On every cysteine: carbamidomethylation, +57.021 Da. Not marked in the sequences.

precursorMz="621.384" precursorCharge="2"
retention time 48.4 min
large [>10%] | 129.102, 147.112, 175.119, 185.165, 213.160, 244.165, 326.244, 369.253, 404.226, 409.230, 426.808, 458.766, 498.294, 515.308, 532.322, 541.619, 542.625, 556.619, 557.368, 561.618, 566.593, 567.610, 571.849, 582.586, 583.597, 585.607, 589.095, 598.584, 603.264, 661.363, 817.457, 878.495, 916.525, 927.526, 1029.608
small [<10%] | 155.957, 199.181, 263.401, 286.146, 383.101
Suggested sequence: VILVK[+27.9949]EKATGR, probability 0.90
Modifications: formylation on K5
Matched intensity: 67%
Bonds covered: 8 of 10
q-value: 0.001
Precursor neutral mass: 1240.753 Da
Order not shown by the fragments: A8-G10
Fragment annotation: y1 at 175.12, a2 at 185.17, b2 at 213.16, b3 at 326.24, int LVK[+27.9949] at 369.25, y4 at 404.23, y7^2 at 409.23, y8^2 at 458.77, int LVK[+27.9949]E at 498.29, y9^2 at 515.31, y5 at 532.32, y10^2 at 571.85, y6 at 661.36, y7 at 817.46, y8 at 916.53, y9 at 1029.61

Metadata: Sample from Homo sapiens. The sample: strain: HEK293T; material: cells; genotype: HA-AKT1 overexpression; time: 48 h post transfection; extract: HA immunoprecipitation, AKT1 gel band. Proteins were digested with trypsin. Fragmentation was carried out by HCD, with Orbitrap Fusion Lumos as the instrument.